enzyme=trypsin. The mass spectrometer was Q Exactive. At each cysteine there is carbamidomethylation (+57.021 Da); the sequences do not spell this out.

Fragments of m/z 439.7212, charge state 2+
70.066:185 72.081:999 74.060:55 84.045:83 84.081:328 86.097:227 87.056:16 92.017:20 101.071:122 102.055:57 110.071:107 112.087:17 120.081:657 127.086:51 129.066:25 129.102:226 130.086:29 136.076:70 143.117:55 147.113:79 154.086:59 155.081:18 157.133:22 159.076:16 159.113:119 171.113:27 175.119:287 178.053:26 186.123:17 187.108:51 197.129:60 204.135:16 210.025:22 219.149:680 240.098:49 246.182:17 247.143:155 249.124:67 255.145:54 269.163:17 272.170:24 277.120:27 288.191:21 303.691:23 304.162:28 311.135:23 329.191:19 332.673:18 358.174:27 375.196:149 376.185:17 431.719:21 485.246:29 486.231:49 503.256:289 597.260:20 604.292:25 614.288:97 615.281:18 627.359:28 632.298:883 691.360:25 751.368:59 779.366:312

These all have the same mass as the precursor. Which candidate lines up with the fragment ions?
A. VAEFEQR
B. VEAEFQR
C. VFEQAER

The answer is VFEQAER, option C.

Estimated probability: 99%
Marked peaks:
y1	175.119
y2	304.162
y3	375.196
y4	503.256
y5	632.298
y6	779.366
b2	247.143
b3	376.185
y4-H2O	485.246
y5-H2O	614.288
b3-H2O	358.174
b4-H2O	486.231
a2	219.149
internal FE-CO	249.124
internal FE	277.120
immonium V	72.081
immonium E-H2O	84.045
immonium Q	101.071
immonium E	102.055
immonium R-NH3	112.087
immonium F	120.081